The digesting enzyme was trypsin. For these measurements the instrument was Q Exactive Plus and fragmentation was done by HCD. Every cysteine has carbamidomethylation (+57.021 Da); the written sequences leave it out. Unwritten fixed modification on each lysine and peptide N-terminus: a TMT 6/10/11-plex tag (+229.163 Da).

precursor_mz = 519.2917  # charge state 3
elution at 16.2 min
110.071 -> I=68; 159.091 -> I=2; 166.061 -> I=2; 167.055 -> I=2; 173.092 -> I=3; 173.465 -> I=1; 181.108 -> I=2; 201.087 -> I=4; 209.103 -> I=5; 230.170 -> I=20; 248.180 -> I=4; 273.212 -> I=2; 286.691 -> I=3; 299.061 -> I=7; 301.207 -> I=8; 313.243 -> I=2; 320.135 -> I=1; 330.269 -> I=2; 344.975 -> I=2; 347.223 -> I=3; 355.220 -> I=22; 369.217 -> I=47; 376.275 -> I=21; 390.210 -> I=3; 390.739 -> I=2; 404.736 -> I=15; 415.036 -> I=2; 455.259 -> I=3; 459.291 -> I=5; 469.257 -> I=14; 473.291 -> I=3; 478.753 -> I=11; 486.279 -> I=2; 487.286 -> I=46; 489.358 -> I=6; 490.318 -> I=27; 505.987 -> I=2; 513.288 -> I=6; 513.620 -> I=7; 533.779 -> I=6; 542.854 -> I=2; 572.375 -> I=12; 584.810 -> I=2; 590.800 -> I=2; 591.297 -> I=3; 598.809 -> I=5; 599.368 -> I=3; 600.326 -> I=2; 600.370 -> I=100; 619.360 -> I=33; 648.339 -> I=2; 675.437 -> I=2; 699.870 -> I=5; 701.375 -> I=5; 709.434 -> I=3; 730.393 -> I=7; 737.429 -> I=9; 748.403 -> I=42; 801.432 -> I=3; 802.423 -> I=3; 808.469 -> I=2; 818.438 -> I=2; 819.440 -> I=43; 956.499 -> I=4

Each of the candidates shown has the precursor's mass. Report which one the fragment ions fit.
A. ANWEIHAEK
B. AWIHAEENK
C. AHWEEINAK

Pick B, AWIHAEENK. Number of matched b and y ions: 3 for A, 17 for B and 3 for C.

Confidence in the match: confident
Marked peaks: imm(H) at 110.071 | imm(W) at 159.091 | internal-AE-28 at 173.092 | internal-HA-28 at 181.108 | internal-AE at 201.087 | internal-HA at 209.103 | intact tag at 230.170 | a(1) at 273.212 | b(1) at 301.207 | b(4)^2 at 369.217 | y(1) at 376.275 | b(5)^2 at 404.736 | a(2) at 459.291 | b(6)^2 at 469.257 | y(2)-17 at 473.291 | y(6)^2 at 478.753 | b(2) at 487.286 | y(2) at 490.318 | p-18^3 at 513.288 | p-17^3 at 513.620 | b(7)^2 at 533.779 | a(3) at 572.375 | b(8)^2 at 590.800 | b(3) at 600.370 | y(3) at 619.360 | a(4) at 709.434 | y(4)-18 at 730.393 | b(4) at 737.429 | y(4) at 748.403 | y(5)-18 at 801.432 | b(5) at 808.469 | y(5) at 819.440 | y(6) at 956.499